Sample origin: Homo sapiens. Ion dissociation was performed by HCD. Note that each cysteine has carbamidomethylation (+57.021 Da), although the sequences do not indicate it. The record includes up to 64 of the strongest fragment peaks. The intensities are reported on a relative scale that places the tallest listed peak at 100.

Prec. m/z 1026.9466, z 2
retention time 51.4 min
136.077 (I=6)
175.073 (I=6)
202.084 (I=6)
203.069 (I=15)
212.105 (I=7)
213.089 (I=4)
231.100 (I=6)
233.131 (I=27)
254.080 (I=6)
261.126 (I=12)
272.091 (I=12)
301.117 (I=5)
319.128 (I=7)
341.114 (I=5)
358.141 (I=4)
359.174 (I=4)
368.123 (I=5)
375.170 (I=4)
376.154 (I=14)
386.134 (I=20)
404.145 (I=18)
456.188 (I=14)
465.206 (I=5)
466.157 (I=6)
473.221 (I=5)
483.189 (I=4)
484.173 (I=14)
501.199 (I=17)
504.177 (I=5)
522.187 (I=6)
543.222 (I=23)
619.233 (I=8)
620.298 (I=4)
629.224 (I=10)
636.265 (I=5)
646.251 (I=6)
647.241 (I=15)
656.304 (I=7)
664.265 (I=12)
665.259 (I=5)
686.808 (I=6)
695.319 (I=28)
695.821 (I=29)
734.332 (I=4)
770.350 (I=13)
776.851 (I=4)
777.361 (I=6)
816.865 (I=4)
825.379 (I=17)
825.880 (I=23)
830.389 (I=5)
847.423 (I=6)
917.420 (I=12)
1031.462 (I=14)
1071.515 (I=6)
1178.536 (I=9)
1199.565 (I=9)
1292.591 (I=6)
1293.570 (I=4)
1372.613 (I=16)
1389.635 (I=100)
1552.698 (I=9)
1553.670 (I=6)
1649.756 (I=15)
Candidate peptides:
- DSSNPYPNFNFNISHQGD (0.99)
Mods: none
Formula: C89H121N25O32
Precursor error: +8.6 ppm
Explained intensity: 81%
Bond coverage: 12 of 17
Precursor neutral mass: 2051.879 Da
Identified fragments:
1389.635	y12
695.821	y12++ isotope
695.319	y12++
233.131	internal-PY-CO
825.880	y14++ isotope
543.222	y5
386.134	b4-H2O
404.145	b4
825.379	y14++
501.199	b5
1372.613	y12-NH3
647.241	b6-NH3
1649.756	y14
203.069	b2
456.188	y4
1031.462	y9
484.173	b5-NH3
770.350	y7
664.265	b6
261.126	internal-PY
917.420	y8
272.091	b3-H2O
1178.536	y10
1552.698	y13
656.304	y6
212.105	internal-NP
319.128	y3
175.073	a2
202.084	internal-SN
646.251	b6-H2O
136.077	immonium Y
686.808	y12-NH3++
636.265	a6
473.221	internal-PNFN
301.117	y3-H2O
483.189	b5-H2O
816.865	y14-NH3++
776.851	y13++
375.170	internal-NPY
734.332	internal-PNFNFN
359.174	internal-PNF